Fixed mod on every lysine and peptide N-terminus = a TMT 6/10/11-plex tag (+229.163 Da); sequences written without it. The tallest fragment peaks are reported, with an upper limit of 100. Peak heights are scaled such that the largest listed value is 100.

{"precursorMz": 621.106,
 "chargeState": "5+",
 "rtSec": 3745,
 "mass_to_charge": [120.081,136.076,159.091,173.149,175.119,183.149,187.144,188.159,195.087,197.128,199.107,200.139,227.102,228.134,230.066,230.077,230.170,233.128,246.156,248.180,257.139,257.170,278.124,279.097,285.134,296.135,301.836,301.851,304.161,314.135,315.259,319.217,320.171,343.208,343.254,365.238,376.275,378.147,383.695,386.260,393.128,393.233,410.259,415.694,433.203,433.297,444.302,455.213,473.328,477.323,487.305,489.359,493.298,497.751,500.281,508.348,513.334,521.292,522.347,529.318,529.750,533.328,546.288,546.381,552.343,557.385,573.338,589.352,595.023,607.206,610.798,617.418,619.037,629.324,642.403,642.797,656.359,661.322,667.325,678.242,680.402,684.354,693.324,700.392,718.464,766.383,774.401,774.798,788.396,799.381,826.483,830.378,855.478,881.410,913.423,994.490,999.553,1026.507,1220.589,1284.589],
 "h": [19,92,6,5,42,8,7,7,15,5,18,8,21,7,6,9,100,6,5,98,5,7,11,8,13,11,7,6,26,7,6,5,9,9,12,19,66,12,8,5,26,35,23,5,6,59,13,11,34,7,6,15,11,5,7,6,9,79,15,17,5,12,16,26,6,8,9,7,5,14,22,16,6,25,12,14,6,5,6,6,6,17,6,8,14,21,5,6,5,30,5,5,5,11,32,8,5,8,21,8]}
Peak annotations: {"imm F": 120.08, "imm Y": 136.08, "y1": 175.12, "intact tag": 230.17, "internal-GHT-H2O": 278.12, "internal-GHT": 296.14, "y2": 304.16, "a1": 365.24, "y6-CH4SO²⁺": 383.70, "b1": 393.23, "y6²⁺": 415.69, "y3": 433.20, "internal-PELD": 455.21, "a2": 493.30, "y8-CH4SO²⁺": 497.75, "b2": 521.29, "y8²⁺": 529.75, "y4": 546.29, "y10-CH4SO²⁺": 610.80, "y5-CH4SO": 629.32, "y10²⁺": 642.80, "a3": 656.36, "b3-NH3": 667.33, "b3": 684.35, "y5": 693.32, "y6-CH4SO": 766.38, "b4": 799.38, "y6": 830.38, "y7-CH4SO": 881.41, "b5": 913.42, "y8-CH4SO": 994.49, "b6": 1026.51, "y10-CH4SO": 1220.59, "y10": 1284.59}
Proposed sequence: YQYDNLVFHGHTIPELDHM(ox)LEER
ID confidence: 0.98
Modifications: oxidation on M19
Formula: C136[13C]4H206N35[15N]O42S
Intensity explained: 47%
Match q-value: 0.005
Neutral mass: 3100.494 Da
Residues whose order the peaks leave open: V7-I13, P14-E15, L16-D17

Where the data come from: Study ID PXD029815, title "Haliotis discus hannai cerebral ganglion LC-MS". Organism: Haliotis discus hannai. Conditions of this sample: run type: fraction series; material: cerebral ganglion; time of day: 00:00 (group D) and 12:00 (group L) mixed in TMT set. Protease for the digest: trypsin. How were the spectra acquired? On LTQ FT, using HCD.